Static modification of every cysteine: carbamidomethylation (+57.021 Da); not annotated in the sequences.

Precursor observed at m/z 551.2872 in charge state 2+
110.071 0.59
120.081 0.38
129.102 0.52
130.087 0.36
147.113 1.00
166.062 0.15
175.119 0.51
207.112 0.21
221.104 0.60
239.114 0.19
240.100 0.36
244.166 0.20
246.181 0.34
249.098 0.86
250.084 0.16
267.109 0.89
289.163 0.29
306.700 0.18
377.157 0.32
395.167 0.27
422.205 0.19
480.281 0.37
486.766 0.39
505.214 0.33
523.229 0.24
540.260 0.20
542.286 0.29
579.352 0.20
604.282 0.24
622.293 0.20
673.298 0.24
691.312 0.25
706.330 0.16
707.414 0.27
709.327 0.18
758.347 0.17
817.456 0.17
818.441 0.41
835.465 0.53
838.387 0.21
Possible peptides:
  EHQQVSFVK: 99%
Theoretical neutral mass: 1100.5615 Da; Mass error: -1.5 ppm; Intensity explained: 73%; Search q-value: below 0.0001; From protein: Glutaredoxin-3 (GLRX3, Q58DA7); Location: 58-66; Neutral mass: 1100.560 Da; Order not shown by the fragments: none
Interpreted peaks:
110.071 0.59 = immonium H
120.081 0.38 = immonium F
129.102 0.52 = y1-H2O
130.087 0.36 = y1-NH3
147.113 1.00 = y1
166.062 0.15 = unknown
175.119 0.51 = unknown
207.112 0.21 = unknown
221.104 0.60 = unknown
239.114 0.19 = a2
240.100 0.36 = unknown
244.166 0.20 = unknown
246.181 0.34 = y2
249.098 0.86 = b2-H2O
250.084 0.16 = unknown
267.109 0.89 = b2
289.163 0.29 = unknown
306.700 0.18 = unknown
377.157 0.32 = b3-H2O
395.167 0.27 = b3
422.205 0.19 = unknown
480.281 0.37 = y4
486.766 0.39 = y8++
505.214 0.33 = b4-H2O
523.229 0.24 = b4
540.260 0.20 = unknown
542.286 0.29 = precursor-H2O++
579.352 0.20 = y5
604.282 0.24 = b5-H2O
622.293 0.20 = b5
673.298 0.24 = unknown
691.312 0.25 = b6-H2O
706.330 0.16 = unknown
707.414 0.27 = y6
709.327 0.18 = b6
758.347 0.17 = unknown
817.456 0.17 = y7-H2O
818.441 0.41 = y7-NH3
835.465 0.53 = y7
838.387 0.21 = b7-H2O

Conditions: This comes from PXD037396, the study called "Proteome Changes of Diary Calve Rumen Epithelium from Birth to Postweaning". Biological source: Bos taurus. Rumen epithelium ground in liquid nitrogen, lysed in urea buffer, reduced, alkylated, acetone precipitated, trypsin digested and C18 desalted. Label-free nanoLC-MS/MS on a C18 column with a Q Exactive HF, data-dependent top-40 HCD. The sample: strain: Holstein; material: rumen epithelium. Protease: trypsin. The spectra come from Q Exactive HF, and fragmentation was by HCD.